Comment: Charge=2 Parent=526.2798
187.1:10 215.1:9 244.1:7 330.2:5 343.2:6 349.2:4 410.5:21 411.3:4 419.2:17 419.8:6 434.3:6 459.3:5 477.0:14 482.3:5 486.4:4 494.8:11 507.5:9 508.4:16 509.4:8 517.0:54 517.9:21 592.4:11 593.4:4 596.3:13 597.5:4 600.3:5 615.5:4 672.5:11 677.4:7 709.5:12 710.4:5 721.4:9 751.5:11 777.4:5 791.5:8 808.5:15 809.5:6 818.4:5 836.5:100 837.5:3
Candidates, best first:
- VDQINTHPK: 99%
Modifications: none
Elemental formula: C45H74N14O15
Calculated monoisotopic mass: 1050.5458 Da
Observed mass: 1050.545 Da
Peptide ends: one end was not made by the enzyme
Residues the ladder does not order: T6-H7, P8-K9
Fragment annotation:
187.1	a2
215.1	b2
244.1	y2
343.2	b3
410.5	y7-H2O++
477.0	y8++
482.3	y4
517.0	precursor-H2O++
596.3	y5
597.5	y5 iso1
709.5	y6
710.4	y6 iso1
808.5	b7
809.5	b7 iso1

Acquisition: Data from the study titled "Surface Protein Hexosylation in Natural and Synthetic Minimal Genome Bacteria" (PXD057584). The study's record names Mycoplasmoides genitalium G37 and Mycoplasma mycoides subsp. capri str. GM12. Experimental condition: strain: JCVI-Syn3A; material: membrane-enriched cell fraction; genotype: synthetic minimal genome; medium: SP4 medium with 3 mg/mL maltose; time: stationary phase; extract: trypsin/Lys-C digest, C18 cleanup. The digest was prepared with trypsin. The mass spectrometer was LTQ Orbitrap Velos Pro. Low-resolution MS/MS; allow 0.5 m/z on fragment masses.